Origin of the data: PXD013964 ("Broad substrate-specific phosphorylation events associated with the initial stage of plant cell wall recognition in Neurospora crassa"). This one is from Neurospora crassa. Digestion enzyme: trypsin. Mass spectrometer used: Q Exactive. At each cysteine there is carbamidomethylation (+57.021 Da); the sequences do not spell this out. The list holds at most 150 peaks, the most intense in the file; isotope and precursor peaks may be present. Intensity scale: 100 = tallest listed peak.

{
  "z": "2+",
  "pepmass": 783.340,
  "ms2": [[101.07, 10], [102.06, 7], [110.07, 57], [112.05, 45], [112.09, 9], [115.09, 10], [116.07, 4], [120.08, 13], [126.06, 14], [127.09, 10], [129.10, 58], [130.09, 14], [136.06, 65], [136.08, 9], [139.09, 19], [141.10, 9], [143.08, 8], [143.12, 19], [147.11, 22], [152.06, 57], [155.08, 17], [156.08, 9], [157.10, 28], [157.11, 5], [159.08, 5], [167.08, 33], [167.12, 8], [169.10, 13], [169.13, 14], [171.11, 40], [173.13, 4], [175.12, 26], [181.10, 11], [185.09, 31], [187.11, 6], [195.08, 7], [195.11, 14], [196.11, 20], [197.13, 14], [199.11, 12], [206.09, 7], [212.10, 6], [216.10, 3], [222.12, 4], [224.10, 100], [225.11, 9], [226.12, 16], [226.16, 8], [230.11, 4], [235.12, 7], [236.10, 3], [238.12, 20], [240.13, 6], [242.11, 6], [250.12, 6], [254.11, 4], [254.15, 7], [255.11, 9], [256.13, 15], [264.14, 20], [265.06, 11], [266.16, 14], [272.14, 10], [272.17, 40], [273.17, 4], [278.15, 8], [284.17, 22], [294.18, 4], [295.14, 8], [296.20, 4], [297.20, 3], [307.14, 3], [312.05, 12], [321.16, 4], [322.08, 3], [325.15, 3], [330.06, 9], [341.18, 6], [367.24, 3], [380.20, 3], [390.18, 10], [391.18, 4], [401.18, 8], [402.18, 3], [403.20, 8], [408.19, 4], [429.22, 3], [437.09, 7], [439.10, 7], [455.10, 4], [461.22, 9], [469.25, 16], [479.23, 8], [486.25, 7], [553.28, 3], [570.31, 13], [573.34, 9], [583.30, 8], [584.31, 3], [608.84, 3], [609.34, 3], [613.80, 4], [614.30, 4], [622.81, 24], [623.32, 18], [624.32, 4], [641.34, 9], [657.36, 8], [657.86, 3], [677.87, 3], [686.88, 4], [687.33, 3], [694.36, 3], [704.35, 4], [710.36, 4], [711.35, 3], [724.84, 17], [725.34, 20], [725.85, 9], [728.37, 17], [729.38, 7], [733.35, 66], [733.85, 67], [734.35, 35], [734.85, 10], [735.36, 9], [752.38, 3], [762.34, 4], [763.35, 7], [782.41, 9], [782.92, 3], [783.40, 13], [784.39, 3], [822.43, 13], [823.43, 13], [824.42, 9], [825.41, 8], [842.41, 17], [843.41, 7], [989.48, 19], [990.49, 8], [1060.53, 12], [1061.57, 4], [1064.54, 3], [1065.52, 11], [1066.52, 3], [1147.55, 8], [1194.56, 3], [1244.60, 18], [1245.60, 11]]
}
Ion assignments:
ion	m/z
imm. Q	101.07
imm. H	110.07
imm. F	120.08
y1-18	129.10
y1-17	130.09
y1	147.11
b2-98	167.08
ATG-18 internal	212.10
b3-98	224.10
b3-98 13C	225.11
ATG internal	230.11
PSA-18 internal	238.12
GPS internal	242.11
PSA internal	256.13
b2	265.06
y2-18	266.16
y2	284.17
b4-98	321.16
b3	322.08
b5-98	408.19
y4	469.25
y12-18^2	613.80
y12-18^2 13C	614.30
y12^2	622.81
y6	641.34
y7-18	710.36
y7-17	711.35
y7	728.37
y8	842.41
y9	989.48
y9 13C	990.49
y11	1147.55
y12	1244.60
y12 13C	1245.60
Peptide call: S[Phospho]PGPSAFNSATGQHK
ID confidence: near certain
Modified residues: phosphorylation on S1
Elemental formula: C63H97N20O25P
Monoisotopic mass: 1564.6671 Da
Matched intensity: 31%